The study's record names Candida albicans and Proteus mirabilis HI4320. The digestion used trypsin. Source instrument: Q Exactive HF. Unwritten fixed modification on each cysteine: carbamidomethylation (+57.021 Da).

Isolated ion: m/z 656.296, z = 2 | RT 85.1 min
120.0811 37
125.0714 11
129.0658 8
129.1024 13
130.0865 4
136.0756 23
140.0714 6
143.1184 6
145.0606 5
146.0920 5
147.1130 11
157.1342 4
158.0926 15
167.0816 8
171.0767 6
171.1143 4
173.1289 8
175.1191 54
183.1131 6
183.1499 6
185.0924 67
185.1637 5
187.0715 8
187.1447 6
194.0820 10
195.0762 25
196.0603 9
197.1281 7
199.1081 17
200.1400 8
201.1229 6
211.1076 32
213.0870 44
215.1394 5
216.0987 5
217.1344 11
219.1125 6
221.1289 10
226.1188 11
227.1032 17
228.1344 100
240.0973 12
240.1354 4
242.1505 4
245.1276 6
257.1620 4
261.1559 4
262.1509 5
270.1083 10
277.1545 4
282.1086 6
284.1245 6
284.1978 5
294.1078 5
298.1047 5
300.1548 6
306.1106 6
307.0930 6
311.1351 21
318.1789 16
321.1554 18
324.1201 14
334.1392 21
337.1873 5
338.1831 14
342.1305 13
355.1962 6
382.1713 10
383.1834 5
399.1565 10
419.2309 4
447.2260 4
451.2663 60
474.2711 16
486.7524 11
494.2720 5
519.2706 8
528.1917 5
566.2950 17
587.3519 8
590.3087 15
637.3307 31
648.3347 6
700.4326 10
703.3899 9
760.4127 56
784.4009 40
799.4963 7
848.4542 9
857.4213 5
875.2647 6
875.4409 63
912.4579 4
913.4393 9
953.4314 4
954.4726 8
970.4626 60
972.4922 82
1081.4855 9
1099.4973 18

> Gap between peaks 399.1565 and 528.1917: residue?
The two peaks differ by 129.0352; this matches glutamate (E), residue mass 129.0426.

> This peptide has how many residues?
Number of residues: 11.

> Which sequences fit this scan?
DPEGEFADIYR, 99%

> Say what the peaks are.
120.08 (imm F), 136.08 (imm Y), 158.09 (y_1-17), 175.12 (y_1), 185.09 (a_2), 195.08 (b_2-18), 213.09 (b_2), 284.12 (int. PEG), 300.15 (int. ADI), 321.16 (y_2-17), 324.12 (b_3-18), 334.14 (int. GEF), 338.18 (y_2), 342.13 (b_3), 399.16 (b_4), 447.23 (int. FADI), 451.27 (y_3), 528.19 (b_5), 566.30 (y_4), 637.33 (y_5), 784.40 (y_6), 913.44 (y_7), 953.43 (y_8-17), 970.46 (y_8), 1081.49 (y_9-18), 1099.50 (y_9)